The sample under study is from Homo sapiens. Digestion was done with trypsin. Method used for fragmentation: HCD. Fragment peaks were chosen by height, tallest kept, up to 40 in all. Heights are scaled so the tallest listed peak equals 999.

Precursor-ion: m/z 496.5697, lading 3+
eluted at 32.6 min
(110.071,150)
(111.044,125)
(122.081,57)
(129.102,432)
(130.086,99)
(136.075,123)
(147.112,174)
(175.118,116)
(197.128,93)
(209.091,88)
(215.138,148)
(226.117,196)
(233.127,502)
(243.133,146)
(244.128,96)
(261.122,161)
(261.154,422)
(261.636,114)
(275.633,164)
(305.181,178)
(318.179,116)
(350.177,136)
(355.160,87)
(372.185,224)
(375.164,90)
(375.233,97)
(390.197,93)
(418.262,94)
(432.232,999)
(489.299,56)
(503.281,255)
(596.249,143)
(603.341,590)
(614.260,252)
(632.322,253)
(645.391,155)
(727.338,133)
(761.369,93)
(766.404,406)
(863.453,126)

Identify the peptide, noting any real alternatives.
IEHSM[+15.9949]LEELENK
Assignment confidence: 0.99

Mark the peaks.
147.112: y1
261.154: y2
390.197: y3
503.281: y4
632.322: y5
761.369: y6
243.133: b2
614.260: b5
727.338: b6
129.102: y1-H2O
130.086: y1-NH3
244.128: y2-NH3
372.185: y3-H2O
596.249: b5-H2O
215.138: a2
110.071: H immonium